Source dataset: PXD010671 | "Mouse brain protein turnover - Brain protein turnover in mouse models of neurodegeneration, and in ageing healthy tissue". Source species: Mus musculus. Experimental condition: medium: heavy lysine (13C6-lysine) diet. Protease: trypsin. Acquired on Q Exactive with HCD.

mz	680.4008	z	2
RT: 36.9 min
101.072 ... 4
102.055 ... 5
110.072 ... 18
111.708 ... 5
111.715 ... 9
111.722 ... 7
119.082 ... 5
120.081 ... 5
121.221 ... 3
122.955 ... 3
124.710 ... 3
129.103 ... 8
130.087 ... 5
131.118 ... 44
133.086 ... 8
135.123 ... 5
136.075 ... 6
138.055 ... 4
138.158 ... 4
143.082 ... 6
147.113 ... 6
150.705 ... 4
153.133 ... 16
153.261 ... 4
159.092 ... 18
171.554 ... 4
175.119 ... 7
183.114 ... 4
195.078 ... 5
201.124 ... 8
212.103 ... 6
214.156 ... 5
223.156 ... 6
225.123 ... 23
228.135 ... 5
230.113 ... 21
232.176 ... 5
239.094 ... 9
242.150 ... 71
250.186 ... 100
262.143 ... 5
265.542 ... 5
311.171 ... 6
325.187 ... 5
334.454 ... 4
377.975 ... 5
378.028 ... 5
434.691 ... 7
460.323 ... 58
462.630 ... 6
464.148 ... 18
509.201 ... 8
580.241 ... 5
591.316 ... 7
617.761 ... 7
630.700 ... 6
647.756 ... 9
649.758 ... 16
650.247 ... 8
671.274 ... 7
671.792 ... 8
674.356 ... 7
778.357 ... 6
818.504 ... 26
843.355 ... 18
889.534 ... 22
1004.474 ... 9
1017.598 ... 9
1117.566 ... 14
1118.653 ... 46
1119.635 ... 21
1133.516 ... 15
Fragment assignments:
  101.07 Imm-Q
  135.12 y1-H2O
  153.13 y1
  183.11 internal-TV-H2O
  201.12 internal-TV
  212.10 internal-QT-H2O
  214.16 a2
  225.12 b2-NH3
  230.11 internal-QT
  232.18 y2-H2O
  242.15 b2
  250.19 y2
  325.19 b3-H2O
  460.32 y4
  818.50 y8
  889.53 y9
  1017.60 y10
  1118.65 y11
Possible sequences:
1. LQTQASATVPIPK(+6.02) (0.99)
Modifications: a heavy SILAC label on K13
Theoretical neutral mass: 1358.7865 Da
Precursor mass error: +0.4 ppm
Share of listed intensity explained: 49%
Bonds covered: 7 of 12
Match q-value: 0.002
Species: Mus musculus
Neutral mass: 1358.787 Da
Order not fixed by the main ion series: L1-Q2, S6-V9, P10-I11